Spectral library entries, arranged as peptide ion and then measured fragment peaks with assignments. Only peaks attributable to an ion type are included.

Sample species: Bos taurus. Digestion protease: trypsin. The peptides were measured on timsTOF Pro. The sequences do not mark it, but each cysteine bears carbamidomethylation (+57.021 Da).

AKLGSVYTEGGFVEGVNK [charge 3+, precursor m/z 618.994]
[391.160,63] "internal EGGF"
[401.724,202] "b8-18^2"
[410.731,191] "b8^2"
[417.245,205] "y4"
[466.250,174] "b9-18^2"
[475.254,74] "b9^2"
[503.769,123] "b10^2"
[518.259,93] "y10^2"
[546.289,952] "y5"
[556.344,216] "b6"
[596.805,220] "b12-18^2"
[613.323,348] "parent-17^3"
[645.356,999] "y6"
[655.342,97] "b13^2"
[719.410,369] "b7"
[792.424,190] "y7"
[820.462,74] "b8"
[849.447,164] "y8"
[906.469,606] "y9"
[1035.504,82] "y10"
[1063.550,268] "b11"
[1210.603,214] "b12"
Confidence: 99%